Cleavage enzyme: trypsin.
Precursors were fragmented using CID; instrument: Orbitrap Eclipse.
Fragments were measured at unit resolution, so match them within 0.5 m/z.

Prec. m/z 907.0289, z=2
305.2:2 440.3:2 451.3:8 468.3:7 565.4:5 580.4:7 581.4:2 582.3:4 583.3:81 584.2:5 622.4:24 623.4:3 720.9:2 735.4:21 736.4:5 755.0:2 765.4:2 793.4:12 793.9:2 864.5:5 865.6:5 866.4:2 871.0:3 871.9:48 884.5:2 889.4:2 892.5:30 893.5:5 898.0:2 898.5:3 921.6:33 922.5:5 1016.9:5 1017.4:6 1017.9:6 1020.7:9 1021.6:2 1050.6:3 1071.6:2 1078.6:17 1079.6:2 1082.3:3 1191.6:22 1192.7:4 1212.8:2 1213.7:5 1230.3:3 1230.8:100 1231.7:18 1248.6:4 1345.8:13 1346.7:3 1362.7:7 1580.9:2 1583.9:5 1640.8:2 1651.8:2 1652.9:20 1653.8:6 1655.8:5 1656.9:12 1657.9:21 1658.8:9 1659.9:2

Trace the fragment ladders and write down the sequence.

The precursor is at m/z 907.0289, its charge is 2+, and its neutral mass is 1812.043 Da.

y series, C-terminal end first, starting from the mass of water plus a proton (19.018):
y1 451.3: +432.3 = K(+304.21)
y2 565.4: +114.1 = N
y3 622.4: +57.0 = G
y4 735.4: +113.0 = L/I
y5 921.6: +186.2 = W
y6 1020.7: +99.1 = V
y8 1230.8: +210.1 = possibly L/I + P (order not shown)
y9 1345.8: +115.0 = D
Last y -> MH+ (whole peptide): 467.3 = Y with the terminal +304.21

b series, read from the N-terminus, starting from a proton (1.007):
b1 468.3: +467.3 = Y with the terminal +304.21
b2 583.3: +115.0 = D
b4 793.4: +210.1 = possibly L/I + P (order not shown)
b5 892.5: +99.1 = V
b6 1078.6: +186.1 = W
b7 1191.6: +113.0 = L/I
b8 1248.6: +57.0 = G
b9 1362.7: +114.1 = N
Between the last b ion and the whole peptide (MH+ - H2O): 432.3 = K(+304.21)

That gives [+304.2071]-YD{210.1}VWLGNK[+304.2071]; these steps do not settle the rest. Mass does not tell L from I, so L stands for either.

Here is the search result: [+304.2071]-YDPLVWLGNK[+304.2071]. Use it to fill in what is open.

210.1 Da is PL, whose residues add up to 210.137.
Whole peptide: calculated 1812.043 Da, measured 1812.043.

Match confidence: firm, 99%
Interpreted peaks: 440.3 (a1), 451.3 (y1), 468.3 (b1), 565.4 (y2), 583.3 (b2), 584.2 (b2 13C), 622.4 (y3), 623.4 (y3 13C), 735.4 (y4), 736.4 (y4 13C), 765.4 (a4), 793.4 (b4), 864.5 (a5), 892.5 (b5), 893.5 (b5 13C), 898.0 (prec-H2O 2+), 921.6 (y5), 922.5 (y5 13C), 1020.7 (y6), 1021.6 (y6 13C), 1050.6 (a6), 1078.6 (b6), 1079.6 (b6 13C), 1191.6 (b7), 1192.7 (b7 13C), 1213.7 (y8-NH3), 1230.8 (y8), 1231.7 (y8 13C), 1248.6 (b8), 1345.8 (y9), 1346.7 (y9 13C), 1362.7 (b9)